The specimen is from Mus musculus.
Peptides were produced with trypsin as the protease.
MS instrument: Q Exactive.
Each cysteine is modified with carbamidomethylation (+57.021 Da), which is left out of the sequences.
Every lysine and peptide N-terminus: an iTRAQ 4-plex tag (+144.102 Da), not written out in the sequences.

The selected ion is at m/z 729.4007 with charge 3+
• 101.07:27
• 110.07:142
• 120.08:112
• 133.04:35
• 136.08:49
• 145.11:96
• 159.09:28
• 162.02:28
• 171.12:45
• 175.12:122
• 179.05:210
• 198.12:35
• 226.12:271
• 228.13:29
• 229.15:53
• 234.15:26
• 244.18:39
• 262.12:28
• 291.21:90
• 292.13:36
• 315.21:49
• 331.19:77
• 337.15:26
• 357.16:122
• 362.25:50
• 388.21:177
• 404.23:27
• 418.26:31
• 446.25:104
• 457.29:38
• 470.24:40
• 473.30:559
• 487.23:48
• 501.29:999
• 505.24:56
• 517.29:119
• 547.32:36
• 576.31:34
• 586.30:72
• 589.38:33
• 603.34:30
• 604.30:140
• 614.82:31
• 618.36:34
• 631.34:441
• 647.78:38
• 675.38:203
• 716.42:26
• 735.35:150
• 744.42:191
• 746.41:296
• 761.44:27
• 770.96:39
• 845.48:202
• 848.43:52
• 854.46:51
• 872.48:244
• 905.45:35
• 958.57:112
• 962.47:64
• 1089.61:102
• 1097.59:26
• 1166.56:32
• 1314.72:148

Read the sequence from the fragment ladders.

The precursor sits at m/z 729.4007 with charge 3+, so the neutral mass is 2185.180 Da.

y series | from C-terminus | start H2O + H+ (19.018):
y1 175.12: +156.10 = R
y? 547.32: +372.20 = an unresolved gap
y? 618.36: +71.04 = A
y? 675.38: +57.02 = G
y? 746.41: +71.03 = A
y? 845.48: +99.07 = V
y? 958.57: +113.09 = L/I
y? 1089.61: +131.04 = M
y? 1314.72: +225.11 = maybe P + Q; order not shown
Difference between MH+ and the last y ion: 871.47 = an unresolved gap

b series, N-terminal residue first, counted from a proton (1.007):
b1 244.18: +243.17 = V with the terminal +144.10
b2 315.21: +71.03 = A
b3 446.25: +131.04 = M
b4 517.29: +71.04 = A
b5 631.34: +114.05 = N
b6 744.42: +113.08 = L/I
b7 872.48: +128.06 = Q
b9 1097.59: +225.11 = maybe P + Q; order not shown

Partial sequence: VAMANLQ[225.11 Da]MLVAGA[372.20 Da]R. Leu and Ile weigh the same, so both are written L.

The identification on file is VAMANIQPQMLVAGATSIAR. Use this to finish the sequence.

225.11: PQ, 225.111 by calculation
372.20: TSIA, 372.201 by calculation
Whole peptide: calculated 2185.183 Da, measured 2185.180.

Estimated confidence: near certain, 99%
Fragment assignments: 175.12 y1; 547.32 y5; 618.36 y6; 675.38 y7; 746.41 y8; 845.48 y9; 958.57 y10; 1089.61 y11; 1314.72 y13; 244.18 b1; 315.21 b2; 446.25 b3; 517.29 b4; 631.34 b5; 744.42 b6; 872.48 b7; 1097.59 b9; 418.26 a3; 603.34 a5; 716.42 a6; 228.13 internal-VAG; 357.16 internal-PQM; 470.24 internal-PQML; 101.07 immonium Q; 145.11 whole tag